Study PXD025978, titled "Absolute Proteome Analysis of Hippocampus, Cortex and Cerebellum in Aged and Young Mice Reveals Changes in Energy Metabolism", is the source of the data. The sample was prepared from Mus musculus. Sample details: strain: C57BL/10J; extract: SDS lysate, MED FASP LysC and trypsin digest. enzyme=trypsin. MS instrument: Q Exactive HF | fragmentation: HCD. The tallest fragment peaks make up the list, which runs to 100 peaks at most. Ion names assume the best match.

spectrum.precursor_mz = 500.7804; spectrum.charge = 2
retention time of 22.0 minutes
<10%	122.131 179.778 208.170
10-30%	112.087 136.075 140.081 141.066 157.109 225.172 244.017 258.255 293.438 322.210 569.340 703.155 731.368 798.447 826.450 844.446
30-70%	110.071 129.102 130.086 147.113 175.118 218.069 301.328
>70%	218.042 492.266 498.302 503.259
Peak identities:
- immonium R-NH3, 112.09
- y1-H2O, 157.11
- y1, 175.12
- prec-NH3++, 492.27
- b4, 498.30
- y4, 503.26
- b5, 569.34
- y6, 731.37
- a7, 798.45
- b7, 826.45
- y7, 844.45
Suggested sequence: RLLDAQER 99%
Mods: none
Backbone bonds with an ion: 5 of 7
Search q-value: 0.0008
Species: Mus musculus
Precursor neutral mass: 999.546 Da
Order taken from the database: L3-D4, Q6-E7